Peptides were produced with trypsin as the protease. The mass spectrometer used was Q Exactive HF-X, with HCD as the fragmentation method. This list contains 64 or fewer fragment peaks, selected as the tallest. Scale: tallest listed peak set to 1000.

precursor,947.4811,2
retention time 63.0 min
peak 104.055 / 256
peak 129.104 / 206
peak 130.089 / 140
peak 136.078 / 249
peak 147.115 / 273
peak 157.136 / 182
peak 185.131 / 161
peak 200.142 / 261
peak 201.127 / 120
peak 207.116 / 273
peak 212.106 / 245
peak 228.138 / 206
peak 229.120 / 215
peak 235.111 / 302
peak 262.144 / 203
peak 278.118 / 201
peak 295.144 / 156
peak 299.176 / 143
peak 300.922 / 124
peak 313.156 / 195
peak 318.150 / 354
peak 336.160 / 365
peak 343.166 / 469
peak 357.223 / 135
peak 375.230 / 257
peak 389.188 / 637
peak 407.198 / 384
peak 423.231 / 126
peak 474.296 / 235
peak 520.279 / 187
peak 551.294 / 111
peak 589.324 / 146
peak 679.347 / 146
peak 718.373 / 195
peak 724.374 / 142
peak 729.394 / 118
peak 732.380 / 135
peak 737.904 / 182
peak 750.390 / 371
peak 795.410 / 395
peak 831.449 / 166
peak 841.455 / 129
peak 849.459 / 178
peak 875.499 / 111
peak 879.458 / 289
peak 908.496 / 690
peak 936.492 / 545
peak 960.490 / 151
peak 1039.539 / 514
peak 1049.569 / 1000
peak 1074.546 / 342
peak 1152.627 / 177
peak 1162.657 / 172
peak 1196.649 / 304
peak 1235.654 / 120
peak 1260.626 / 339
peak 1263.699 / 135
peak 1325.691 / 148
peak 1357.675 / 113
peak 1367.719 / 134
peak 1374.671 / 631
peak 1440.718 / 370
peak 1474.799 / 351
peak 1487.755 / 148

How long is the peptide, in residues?
Length: 16 residues.

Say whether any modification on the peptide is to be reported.
No, there is none to report.

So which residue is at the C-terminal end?
Lysine, i.e. K.

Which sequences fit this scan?
AYTAINWNEIEDVLDK (prob. 99%)

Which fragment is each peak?
mz,ion
389.188,b4-H2O+
1374.671,y11+
407.198,b4+
336.160,b3+
318.150,b3-H2O+
1074.546,y9+
1260.626,y10+
235.111,b2+
207.116,a2+
147.115,y1+
375.230,y3+
136.078,immonium Y
474.296,y4+
129.104,y1-H2O+
262.144,y2+
718.373,y6+
520.279,b5+
831.449,y7+
1487.755,y12+
589.324,y5+
299.176,internal AIN
130.089,y1-NH3+
357.223,y3-H2O+
Likely also present: VVDHTTAALMLTNPNTLGLFEEDIVK (3+), giving b7+ 724.374, b8+ 795.410, y7+ 879.458, b9+ 908.496, b10+ 1039.539, y9+ 1049.569, b11+ 1152.627, y10+ 1162.657, y11+ 1263.699, b13+ 1367.719, y13+ 1474.799